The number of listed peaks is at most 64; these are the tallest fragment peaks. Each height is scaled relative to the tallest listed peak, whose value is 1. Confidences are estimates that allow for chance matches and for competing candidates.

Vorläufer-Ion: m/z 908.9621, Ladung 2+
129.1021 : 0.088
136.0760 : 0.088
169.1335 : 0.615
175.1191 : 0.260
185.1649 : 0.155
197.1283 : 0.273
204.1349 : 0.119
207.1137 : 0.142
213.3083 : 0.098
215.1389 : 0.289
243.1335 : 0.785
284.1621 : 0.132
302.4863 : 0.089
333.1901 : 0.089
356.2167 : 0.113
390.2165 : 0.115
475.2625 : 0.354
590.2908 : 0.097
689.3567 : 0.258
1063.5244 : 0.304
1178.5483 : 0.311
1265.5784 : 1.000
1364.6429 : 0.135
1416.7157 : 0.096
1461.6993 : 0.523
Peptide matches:
1. LELPVSDC(cam)TIVDAAGTR | 99%
Matched intensity: 85%
Backbone bonds with an ion: 11 of 16
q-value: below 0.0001
Fragment matches: y1+ +R 175.12, y3+ +GT 333.19, y5+ +AA 475.26, y6+ +D 590.29, y7+ +V 689.36, y10+ +C(cam)TI 1063.52, y11+ +D 1178.55, y12+ +S 1265.58, y13+ +V 1364.64, y14+ +P 1461.70, b2+ +LE 243.13, b3+ +L 356.22, a2+ 215.14, internal PV-CO 169.13, internal PV 197.13, internal PVS 284.16

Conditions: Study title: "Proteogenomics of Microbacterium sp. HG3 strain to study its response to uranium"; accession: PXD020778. Organism: Microbacterium sp. For digestion, trypsin was used. The mass spectrometer was Q Exactive HF.